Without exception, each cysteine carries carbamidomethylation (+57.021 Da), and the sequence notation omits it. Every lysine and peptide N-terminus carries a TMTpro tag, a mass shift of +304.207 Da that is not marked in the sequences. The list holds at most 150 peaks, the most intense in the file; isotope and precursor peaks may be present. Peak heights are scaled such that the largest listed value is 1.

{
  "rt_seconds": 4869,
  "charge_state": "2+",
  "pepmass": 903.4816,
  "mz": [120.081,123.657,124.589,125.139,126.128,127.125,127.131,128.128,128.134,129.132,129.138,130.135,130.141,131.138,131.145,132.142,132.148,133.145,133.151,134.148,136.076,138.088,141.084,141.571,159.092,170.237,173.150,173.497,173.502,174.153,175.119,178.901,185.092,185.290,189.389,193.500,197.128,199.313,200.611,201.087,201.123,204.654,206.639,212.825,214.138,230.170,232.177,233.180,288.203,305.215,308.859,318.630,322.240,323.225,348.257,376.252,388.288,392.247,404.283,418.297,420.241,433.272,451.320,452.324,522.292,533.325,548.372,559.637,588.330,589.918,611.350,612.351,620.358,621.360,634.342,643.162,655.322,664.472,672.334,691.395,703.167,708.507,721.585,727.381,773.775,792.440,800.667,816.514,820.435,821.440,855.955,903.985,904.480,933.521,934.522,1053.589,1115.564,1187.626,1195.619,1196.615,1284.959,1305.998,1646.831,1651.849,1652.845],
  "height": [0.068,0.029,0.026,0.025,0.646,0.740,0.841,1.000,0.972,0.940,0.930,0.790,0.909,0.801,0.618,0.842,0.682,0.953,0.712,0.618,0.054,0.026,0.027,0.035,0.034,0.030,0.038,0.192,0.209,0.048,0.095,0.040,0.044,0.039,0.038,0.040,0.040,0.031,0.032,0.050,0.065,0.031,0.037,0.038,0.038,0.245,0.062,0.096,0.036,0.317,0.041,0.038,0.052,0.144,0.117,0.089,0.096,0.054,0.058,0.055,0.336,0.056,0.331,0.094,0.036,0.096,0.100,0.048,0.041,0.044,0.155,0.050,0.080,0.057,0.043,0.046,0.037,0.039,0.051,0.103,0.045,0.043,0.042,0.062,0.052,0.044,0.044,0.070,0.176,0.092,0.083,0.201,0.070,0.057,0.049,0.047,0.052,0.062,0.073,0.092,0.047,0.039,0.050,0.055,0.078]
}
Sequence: DLSAELFDCK - 99%
Modified residues: only the fixed ones | Matched intensity: 79% | Bond coverage: 8 of 9 | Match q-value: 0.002 | Precursor neutral mass: 1804.949 Da
Fragment matches:
ion	m/z
Imm-F	120.081
reporter ion	126.128
reporter ion	127.125
reporter ion	127.131
reporter ion	128.128
reporter ion	128.134
reporter ion	129.132
reporter ion	129.138
reporter ion	130.135
reporter ion	130.141
reporter ion	131.138
reporter ion	131.145
reporter ion	132.142
reporter ion	132.148
reporter ion	133.145
reporter ion	133.151
reporter ion	134.148
whole tag	305.215
a(1)	392.247
b(1)	420.241
y(1)	451.320
y(1) iso1	452.324
b(2)	533.325
y(2)	611.350
y(2) iso1	612.351
b(3)	620.358
b(3) iso1	621.360
b(4)	691.395
a(5)	792.440
b(5)	820.435
b(5) iso1	821.440
b(6)	933.521
b(6) iso1	934.522
y(6)	1115.564
b(8)	1195.619
b(8) iso1	1196.615

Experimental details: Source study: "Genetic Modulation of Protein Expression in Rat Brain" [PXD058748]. Species sampled: Rattus norvegicus. Conditions of this sample: material: whole brain. Digestion enzyme: trypsin. Instrument and fragmentation method: Orbitrap Fusion, HCD.